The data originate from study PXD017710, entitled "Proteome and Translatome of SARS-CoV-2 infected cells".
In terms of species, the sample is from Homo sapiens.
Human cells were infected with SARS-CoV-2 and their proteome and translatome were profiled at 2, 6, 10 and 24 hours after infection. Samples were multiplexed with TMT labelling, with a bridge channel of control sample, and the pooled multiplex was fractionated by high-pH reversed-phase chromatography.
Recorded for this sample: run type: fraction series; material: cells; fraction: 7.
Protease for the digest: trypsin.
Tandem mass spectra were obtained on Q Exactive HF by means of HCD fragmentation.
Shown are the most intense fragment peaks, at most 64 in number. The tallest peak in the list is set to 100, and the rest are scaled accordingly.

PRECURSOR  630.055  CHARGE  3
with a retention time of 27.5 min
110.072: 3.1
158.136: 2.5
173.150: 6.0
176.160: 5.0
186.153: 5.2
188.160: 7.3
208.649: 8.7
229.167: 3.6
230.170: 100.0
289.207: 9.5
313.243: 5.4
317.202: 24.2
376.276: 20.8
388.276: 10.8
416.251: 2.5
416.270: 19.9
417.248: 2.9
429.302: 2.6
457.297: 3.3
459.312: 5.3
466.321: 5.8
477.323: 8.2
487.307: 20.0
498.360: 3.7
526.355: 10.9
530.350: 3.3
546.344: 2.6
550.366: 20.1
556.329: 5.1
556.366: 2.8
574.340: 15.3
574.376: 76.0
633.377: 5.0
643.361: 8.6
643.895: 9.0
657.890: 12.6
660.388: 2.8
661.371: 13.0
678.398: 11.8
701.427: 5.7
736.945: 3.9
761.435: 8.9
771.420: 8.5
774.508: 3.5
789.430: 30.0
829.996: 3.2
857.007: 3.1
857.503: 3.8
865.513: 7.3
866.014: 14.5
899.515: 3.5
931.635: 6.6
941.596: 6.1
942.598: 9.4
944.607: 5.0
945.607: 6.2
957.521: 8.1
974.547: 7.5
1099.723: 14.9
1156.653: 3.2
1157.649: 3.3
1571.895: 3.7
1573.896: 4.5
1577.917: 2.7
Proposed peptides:
1) (+229.16)-SVASSQPAK(+229.16)PTK(+229.16) - confident, 99%
Bond coverage: 10 of 11
Protein: Tight junction protein 1 (TJP1, Q07157)
Organism: Homo sapiens
Explained peaks:
- 230.17: tag ion
- 289.21: a1
- 317.20: b1
- 376.28: y1
- 388.28: a2
- 416.27: b2
- 429.30: internal AK(+229.16)
- 459.31: a3
- 466.32: y4++
- 477.32: y2
- 487.31: b3
- 526.36: internal PAK(+229.16)
- 546.34: a4
- 550.37: y6++
- 556.33: b4-H2O
- 556.37: y3-H2O
- 574.34: b4
- 574.38: y3
- 633.38: a5
- 643.36: b5-H2O
- 657.89: b9++
- 661.37: b5
- 701.43: y9++
- 736.95: y10++
- 761.44: a6
- 771.42: b6-H2O
- 789.43: b6
- 931.64: y4
- 957.52: b8
- 1099.72: y6